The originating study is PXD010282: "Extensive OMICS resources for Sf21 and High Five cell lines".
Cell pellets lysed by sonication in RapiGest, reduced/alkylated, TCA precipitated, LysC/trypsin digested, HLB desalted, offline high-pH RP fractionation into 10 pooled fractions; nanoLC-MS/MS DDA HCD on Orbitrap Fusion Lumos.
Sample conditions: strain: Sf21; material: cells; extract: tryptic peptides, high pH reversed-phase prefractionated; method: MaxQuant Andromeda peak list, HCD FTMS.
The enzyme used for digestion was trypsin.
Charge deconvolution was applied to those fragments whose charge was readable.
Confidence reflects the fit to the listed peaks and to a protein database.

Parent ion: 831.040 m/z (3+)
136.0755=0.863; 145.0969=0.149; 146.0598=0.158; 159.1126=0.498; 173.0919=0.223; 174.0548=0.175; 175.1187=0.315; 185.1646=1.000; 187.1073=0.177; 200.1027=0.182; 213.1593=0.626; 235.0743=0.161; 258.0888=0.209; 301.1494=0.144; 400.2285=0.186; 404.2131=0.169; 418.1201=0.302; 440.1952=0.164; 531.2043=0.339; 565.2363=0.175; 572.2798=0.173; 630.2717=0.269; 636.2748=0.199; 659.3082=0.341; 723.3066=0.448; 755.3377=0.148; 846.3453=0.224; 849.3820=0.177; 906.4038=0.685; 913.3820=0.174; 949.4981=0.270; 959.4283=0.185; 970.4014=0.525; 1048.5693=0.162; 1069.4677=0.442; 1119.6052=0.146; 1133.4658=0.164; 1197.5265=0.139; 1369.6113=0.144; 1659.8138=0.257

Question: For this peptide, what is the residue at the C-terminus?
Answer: That is arginine (R).

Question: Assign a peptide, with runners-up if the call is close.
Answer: LVESPC[Carbamidomethyl]C[Carbamidomethyl]IVTAQYGW[Trp->Kynurenin]SANM[Oxidation]ER
How sure: 0.90
Runners-up: none found

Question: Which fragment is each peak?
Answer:
175.12: y1
565.24: y4
636.27: y5
723.31: y6
913.38: y7
970.40: y8
1133.47: y9
213.16: b2
846.35: b7
959.43: b8
572.28: y5-64
659.31: y6-64
849.38: y7-64
906.40: y8-64
1069.47: y9-64
1197.53: y10-64
1369.61: y12-64
185.16: a2
145.10: int(TA-28)
173.09: int(TA)
200.10: int(AQ)
258.09: int(PC[Carbamidomethyl])
301.15: int(TAQ)
418.12: int(PC[Carbamidomethyl]C[Carbamidomethyl])
531.20: int(PC[Carbamidomethyl]C[Carbamidomethyl]I)
630.27: int(PC[Carbamidomethyl]C[Carbamidomethyl]IV)
136.08: Imm-Y

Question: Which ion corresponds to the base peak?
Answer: The annotation at m/z 185.1646 is a2, which stands for the first 2 residues (LV), charge 1+, minus CO.